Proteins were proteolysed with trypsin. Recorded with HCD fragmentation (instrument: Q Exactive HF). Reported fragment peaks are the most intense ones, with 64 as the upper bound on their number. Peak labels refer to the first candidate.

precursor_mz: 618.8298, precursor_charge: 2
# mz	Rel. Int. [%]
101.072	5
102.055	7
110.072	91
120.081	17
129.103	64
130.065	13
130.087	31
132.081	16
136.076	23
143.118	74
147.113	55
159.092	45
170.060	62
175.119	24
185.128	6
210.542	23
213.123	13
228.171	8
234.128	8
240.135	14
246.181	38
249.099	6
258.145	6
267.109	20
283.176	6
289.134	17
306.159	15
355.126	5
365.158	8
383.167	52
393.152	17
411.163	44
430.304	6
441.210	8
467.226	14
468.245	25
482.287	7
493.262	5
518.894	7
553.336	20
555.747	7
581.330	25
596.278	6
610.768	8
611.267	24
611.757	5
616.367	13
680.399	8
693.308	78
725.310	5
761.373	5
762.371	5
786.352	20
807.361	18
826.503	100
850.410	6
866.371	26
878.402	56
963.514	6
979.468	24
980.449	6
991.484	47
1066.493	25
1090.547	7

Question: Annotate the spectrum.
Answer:
mz,ion
147.113,y1
246.181,y2
430.304,y4
616.367,y6
826.503,y8
482.287,y9 2+
411.163,b4
807.361,b8
878.402,b9
991.484,b10
1090.547,b11
129.103,y1-H2O
130.087,y1-NH3
228.171,y2-H2O
393.152,b4-H2O
383.167,a4
850.410,a9
468.245,int(PLGEA)
581.330,int(PLGEAI)
102.055,Imm-E
110.072,Imm-H

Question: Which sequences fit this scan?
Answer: GSEHPLGEAIVK, firm

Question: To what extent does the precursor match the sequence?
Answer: With a calculated m/z of 618.8328, the error comes to -4.8 ppm.